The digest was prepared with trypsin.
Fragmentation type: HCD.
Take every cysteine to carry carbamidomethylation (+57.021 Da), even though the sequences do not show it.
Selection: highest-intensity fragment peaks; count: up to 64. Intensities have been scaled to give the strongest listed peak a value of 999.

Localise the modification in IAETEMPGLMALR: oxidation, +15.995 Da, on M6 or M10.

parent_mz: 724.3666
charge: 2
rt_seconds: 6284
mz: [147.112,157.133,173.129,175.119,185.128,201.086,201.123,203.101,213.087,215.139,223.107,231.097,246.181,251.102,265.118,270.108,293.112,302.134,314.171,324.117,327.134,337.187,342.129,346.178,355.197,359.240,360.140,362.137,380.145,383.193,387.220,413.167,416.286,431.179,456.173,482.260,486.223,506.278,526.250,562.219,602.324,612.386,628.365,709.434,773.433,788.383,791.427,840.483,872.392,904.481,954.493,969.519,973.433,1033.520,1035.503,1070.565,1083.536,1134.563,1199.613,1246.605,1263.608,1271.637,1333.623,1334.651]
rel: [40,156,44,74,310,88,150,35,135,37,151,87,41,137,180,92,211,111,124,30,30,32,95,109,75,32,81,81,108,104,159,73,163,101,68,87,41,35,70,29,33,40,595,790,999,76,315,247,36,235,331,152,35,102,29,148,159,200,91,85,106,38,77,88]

Localization to M10 is in line with y7(2+) at 387.220, y4 at 506.278 and y7 at 773.433; localization to M6 is not. The modification lies on M10, hence IAETEMPGLM[Oxidation]ALR.

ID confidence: 99%
Assignments:
  175.119 y1
  359.240 y3
  506.278 y4
  773.433 y7
  387.220 y7(2+)
  904.481 y8
  1033.520 y9
  1134.563 y10
  1263.608 y11
  1334.651 y12
  185.128 b2
  314.171 b3
  612.386 y6-CH4SO
  709.434 y7-CH4SO
  969.519 y9-CH4SO
  1070.565 y10-CH4SO
  1199.613 y11-CH4SO
  526.250 b5-H2O
  157.133 a2
  302.134 internal AET
  342.129 internal ETE-H2O
  360.140 internal ETE
  362.137 internal TEM
  431.179 internal AETE